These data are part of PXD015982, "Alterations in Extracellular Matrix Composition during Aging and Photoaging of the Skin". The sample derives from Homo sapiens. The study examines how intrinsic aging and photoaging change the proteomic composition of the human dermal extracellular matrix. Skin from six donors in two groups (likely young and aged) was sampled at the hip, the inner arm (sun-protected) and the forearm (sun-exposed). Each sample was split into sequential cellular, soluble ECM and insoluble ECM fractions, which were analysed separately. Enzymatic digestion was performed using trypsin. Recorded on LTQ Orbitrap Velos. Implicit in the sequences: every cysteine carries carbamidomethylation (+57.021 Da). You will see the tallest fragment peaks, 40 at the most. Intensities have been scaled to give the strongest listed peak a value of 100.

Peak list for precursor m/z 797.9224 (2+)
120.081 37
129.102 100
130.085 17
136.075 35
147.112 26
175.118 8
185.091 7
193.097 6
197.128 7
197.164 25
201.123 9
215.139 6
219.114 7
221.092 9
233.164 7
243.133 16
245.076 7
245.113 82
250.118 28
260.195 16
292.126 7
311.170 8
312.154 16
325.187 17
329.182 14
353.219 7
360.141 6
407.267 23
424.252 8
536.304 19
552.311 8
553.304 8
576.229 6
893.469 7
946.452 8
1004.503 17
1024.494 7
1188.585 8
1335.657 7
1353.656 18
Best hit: KIESLMDEIEFLK - near certain
Modifications: none
Calculated mass: 1593.8324 Da
Precursor error: -1.3 ppm
Share of listed intensity explained: 45%
Cleavages seen: 8 of 12
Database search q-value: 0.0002
Protein's organism: Homo sapiens
Residues the ladder does not order: K1-I2, E3-L5, D7-E8
Fragment annotation:
mz,ion
120.08,imm F
129.10,y1-18
130.09,y1-17
147.11,y1
260.20,y2
353.22,b3-18
407.27,y3
536.30,y4
893.47,y7
946.45,b8
1024.49,y8
1188.59,b10
1335.66,b11
1353.66,y11